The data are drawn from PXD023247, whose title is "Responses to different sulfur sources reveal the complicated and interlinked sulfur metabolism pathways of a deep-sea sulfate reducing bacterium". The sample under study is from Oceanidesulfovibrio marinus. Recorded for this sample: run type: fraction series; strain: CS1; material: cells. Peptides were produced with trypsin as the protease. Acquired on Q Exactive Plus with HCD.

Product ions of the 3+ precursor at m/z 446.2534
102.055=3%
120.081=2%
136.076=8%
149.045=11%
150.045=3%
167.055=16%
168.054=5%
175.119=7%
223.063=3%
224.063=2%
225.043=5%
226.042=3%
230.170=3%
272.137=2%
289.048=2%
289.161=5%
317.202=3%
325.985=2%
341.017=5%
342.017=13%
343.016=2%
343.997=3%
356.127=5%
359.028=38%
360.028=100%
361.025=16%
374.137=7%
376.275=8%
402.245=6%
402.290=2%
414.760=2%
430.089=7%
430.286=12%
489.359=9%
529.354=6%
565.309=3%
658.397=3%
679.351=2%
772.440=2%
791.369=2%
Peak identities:
175.119,y1 +R
289.161,y2 +N
402.245,y3 +I
565.309,y4 +Y
679.351,y5 +N
317.202,b1 +[+229.1629]-S
430.286,b2 +I
529.354,b3 +V
658.397,b4 +E
772.440,b5 +N
272.137,y2-NH3
791.369,y6-NH3
402.290,a2
102.055,imm. E
136.076,imm. Y
230.170,tag ion
Best hit: [+229.1629]-SIVENYINR
Est. probability: 99%
Modifications: a TMT 6/10/11-plex tag on the N-terminus; Error: +2.6 ppm; Backbone bonds with an ion: 8 of 8; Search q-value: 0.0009; Protein: CoA protein activase (DQK91_20115, A0A6P1ZAP5); Protein positions: 522-530; Taxon: Oceanidesulfovibrio marinus; Cleavage: one end was not made by the enzyme